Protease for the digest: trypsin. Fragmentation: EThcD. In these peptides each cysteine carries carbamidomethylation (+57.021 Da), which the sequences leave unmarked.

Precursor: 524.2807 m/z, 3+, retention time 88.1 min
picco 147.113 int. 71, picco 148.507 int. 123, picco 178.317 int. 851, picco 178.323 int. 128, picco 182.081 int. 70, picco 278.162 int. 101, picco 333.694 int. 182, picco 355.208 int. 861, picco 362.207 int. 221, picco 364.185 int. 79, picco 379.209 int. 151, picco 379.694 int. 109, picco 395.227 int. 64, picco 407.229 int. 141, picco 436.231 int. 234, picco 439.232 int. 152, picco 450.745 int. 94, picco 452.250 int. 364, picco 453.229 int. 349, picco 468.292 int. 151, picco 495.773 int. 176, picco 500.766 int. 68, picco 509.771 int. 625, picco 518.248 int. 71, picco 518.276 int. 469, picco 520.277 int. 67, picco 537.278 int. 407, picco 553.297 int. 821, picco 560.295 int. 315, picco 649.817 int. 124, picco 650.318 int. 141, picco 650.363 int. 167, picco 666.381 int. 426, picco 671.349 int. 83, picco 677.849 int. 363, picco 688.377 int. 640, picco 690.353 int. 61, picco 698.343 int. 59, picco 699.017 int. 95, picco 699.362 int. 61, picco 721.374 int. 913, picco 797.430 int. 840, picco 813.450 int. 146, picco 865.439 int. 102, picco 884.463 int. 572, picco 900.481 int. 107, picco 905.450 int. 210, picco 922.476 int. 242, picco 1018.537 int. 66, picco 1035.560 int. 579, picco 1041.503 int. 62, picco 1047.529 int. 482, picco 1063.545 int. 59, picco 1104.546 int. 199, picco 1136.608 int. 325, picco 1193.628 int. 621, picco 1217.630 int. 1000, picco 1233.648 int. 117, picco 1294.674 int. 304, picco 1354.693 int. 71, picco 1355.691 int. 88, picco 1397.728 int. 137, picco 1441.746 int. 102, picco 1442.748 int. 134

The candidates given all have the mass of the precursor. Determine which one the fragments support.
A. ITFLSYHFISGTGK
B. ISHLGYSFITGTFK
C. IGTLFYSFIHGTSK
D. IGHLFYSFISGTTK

The answer is B, ISHLGYSFITGTFK. Matched b, y, c and z ions: 5 for A, 41 for B, 5 for C and 3 for D.

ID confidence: secure, 99%
Peak labels: z11 = 1217.630, c13^2 = 721.374, c3 = 355.208, z7 = 797.430, y5 = 553.297, c6 = 688.377, b9^2 = 509.771, c11 = 1193.628, c9 = 1035.560, z8 = 884.463, z9 = 1047.529, y6 = 666.381, z5 = 537.278, y4 = 452.250, z12^2 = 677.849, b8^2 = 453.229, c10 = 1136.608, b10^2 = 560.295, c12 = 1294.674, c8 = 922.476, z4 = 436.231, internal-FIT = 362.207, b8 = 905.450, z10 = 1104.546, y6^2 = 333.694, z6 = 650.363, z3 = 379.209, c4 = 468.292, y7 = 813.450, y7^2 = 407.229, c13+i = 1442.748, y11 = 1233.648, b7^2 = 379.694, y8 = 900.481, c13 = 1441.746, z2 = 278.162, y8^2 = 450.745, z12+H = 1355.691, b6 = 671.349, z12 = 1354.693, y1 = 147.113, b9-H2O^2 = 500.766, b9 = 1018.537, y3 = 395.227, y9 = 1063.545